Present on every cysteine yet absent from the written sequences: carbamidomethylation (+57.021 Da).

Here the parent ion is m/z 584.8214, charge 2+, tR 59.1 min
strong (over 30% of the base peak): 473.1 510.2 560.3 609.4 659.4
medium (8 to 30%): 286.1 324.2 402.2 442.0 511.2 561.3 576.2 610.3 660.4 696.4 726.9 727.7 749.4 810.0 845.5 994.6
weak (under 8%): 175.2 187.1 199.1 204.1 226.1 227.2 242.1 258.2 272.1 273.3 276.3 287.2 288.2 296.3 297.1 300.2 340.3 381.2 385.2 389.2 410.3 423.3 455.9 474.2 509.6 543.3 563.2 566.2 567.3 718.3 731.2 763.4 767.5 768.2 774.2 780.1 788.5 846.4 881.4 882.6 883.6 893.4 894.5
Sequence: [-17.0265]-QLVGEVSANIR [confident]
Modified residues: cyclisation to pyroglutamate on the N-terminus
Chemical formula: C50H85N15O17
Calculated monoisotopic mass: 1167.6248 Da
Error: +3.0 ppm
Share of listed intensity explained: 73%
Bonds covered: 8 of 10
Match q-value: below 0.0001
Source protein: Large ribosomal subunit protein uL6 (rplF, U1G9S0)
Protein positions: 141-151
Taxon: Cutibacterium granulosum
Order taken from the database: Q1-V3
Labelled peaks:
560.3 → y5
510.2 → b5
659.4 → y6
609.4 → b6
473.1 → y4 or y9^2
561.3 → y5 M+1
402.2 → y3
660.4 → y6 M+1
845.5 → y8
696.4 → b7
511.2 → b5 M+1
994.6 → b10
610.3 → b6 M+1
749.4 → b8-H2O
324.2 → b3
881.4 → b9
846.4 → y8 M+1
381.2 → b4
288.2 → y2
175.2 → y1
788.5 → y7
767.5 → b8
296.3 → a3
385.2 → y3-NH3
543.3 → y5-NH3
423.3 → y8^2

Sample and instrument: Source organism: Cutibacterium granulosum DSM 20700. Cleaved with trypsin. Data were collected with CID fragmentation on Orbitrap Fusion Lumos. Fragment masses are of low resolution, good to about 0.5 m/z.